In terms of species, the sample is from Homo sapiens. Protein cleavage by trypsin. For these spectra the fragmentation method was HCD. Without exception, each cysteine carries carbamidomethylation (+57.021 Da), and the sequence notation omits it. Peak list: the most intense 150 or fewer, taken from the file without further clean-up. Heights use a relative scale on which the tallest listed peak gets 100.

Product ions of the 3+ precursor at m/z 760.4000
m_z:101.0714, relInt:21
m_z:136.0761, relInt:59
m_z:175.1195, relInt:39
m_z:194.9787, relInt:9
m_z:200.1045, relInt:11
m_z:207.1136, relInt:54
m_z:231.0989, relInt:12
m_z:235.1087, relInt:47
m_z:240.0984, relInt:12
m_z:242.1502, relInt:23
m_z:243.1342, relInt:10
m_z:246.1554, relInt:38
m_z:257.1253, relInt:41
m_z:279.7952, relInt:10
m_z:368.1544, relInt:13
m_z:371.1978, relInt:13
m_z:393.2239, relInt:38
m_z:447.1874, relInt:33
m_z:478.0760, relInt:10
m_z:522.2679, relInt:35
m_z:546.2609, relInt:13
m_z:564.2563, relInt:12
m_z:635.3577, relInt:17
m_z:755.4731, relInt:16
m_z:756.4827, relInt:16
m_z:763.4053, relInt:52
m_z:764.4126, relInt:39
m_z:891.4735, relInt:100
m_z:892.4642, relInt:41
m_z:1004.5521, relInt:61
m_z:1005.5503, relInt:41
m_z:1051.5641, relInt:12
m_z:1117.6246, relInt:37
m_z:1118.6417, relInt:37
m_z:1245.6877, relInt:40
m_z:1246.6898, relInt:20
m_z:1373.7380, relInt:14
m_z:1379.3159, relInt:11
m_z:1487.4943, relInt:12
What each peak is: 175.1195 y1, 246.1554 y2, 393.2239 y3, 522.2679 y4, 635.3577 y5, 763.4053 y6, 891.4735 y7, 1004.5521 y8, 1117.6246 y9, 1245.6877 y10, 1373.7380 y11, 235.1087 b2, 564.2563 b5, 447.1874 b4-H2O, 546.2609 b5-H2O, 207.1136 a2, 200.1045 AQ internal, 231.0989 TE internal, 242.1502 QL internal, 243.1342 LE internal, 257.1253 QQ internal, 101.0714 immonium Q, 136.0761 immonium Y, 764.4126 y6 M+1, 1005.5503 y8 M+1, 1246.6898 y10 M+1
Candidate: AYTEVAAAQQQLLQQLEFAR at M+1
Assignment confidence: strong
Could also be: nothing close
PTMs: none; Molecular formula: C101H160N28O32; Calculated mass: 2277.1753 Da; Order not fixed by the main ion series: A1-Y2, T3-V5, A6-Q9